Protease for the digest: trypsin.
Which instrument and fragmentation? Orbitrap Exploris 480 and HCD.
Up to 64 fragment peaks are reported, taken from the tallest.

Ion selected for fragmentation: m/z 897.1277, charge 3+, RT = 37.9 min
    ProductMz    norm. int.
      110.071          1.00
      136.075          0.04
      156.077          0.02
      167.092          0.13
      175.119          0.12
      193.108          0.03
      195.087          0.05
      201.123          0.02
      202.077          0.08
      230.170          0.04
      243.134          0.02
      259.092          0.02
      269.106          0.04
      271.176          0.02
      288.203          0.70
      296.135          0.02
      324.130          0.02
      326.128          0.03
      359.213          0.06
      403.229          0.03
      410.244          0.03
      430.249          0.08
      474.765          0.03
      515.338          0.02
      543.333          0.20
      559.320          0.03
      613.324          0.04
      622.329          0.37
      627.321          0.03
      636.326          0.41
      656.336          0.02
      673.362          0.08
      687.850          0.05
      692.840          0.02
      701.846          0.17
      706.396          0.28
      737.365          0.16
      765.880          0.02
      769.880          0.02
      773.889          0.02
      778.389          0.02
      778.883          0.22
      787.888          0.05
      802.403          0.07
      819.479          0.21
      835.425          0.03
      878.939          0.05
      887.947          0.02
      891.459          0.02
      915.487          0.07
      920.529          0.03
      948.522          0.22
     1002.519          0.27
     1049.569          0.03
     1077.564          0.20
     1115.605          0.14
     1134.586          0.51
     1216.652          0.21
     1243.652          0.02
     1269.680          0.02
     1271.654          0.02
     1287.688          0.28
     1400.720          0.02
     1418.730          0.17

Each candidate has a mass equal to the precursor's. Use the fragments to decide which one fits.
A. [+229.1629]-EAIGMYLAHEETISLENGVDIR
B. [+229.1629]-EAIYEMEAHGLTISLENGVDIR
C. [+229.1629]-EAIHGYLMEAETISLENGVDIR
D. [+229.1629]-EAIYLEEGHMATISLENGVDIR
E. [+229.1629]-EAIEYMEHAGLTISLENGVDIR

D = [+229.1629]-EAIYLEEGHMATISLENGVDIR. In terms of matched b and y ions, the counts are 16 for A, 18 for B, 16 for C, 26 for D and 17 for E.

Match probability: 99%
Peak identities: {"imm(H)": 110.071, "y2+": 288.203, "b8+": 1134.586, "b9++": 636.326, "b4+": 706.396, "y12+": 1287.688, "y9+": 1002.519, "b6+": 948.522, "b12-H2O++": 778.883, "y11+": 1216.652, "b5+": 819.479, "b3+": 543.333, "b7+": 1077.564, "b10++": 701.846, "y13+": 1418.730, "b11++": 737.365, "y10+": 1115.605, "int. GH-CO": 167.092, "y1+": 175.119, "b2+": 430.249, "y6+": 673.362, "y8+": 915.487, "y7+": 802.403, "b1+": 359.213, "b14-H2O++": 878.939, "int. GH": 195.087, "b12++": 787.888, "cleaved tag": 230.170, "imm(Y)": 136.075, "int. HM": 269.106, "y5+": 559.320, "a7+": 1049.569, "int. GHM": 326.128, "a6+": 920.529, "y3+": 403.229, "b13-H2O++": 835.425, "b9-H2O++": 627.321, "precursor-NH3+++": 891.459, "y2-NH3+": 271.176, "a3+": 515.338, "b9+": 1271.654, "int. EGH": 324.130, "y14-NH3++": 769.880, "b14++": 887.947, "b10-H2O++": 692.840, "y12-H2O+": 1269.680, "int. LE": 243.134, "y6-NH3+": 656.336, "y13-H2O+": 1400.720, "a9+": 1243.652, "int. EE": 259.092, "int. IS": 201.123}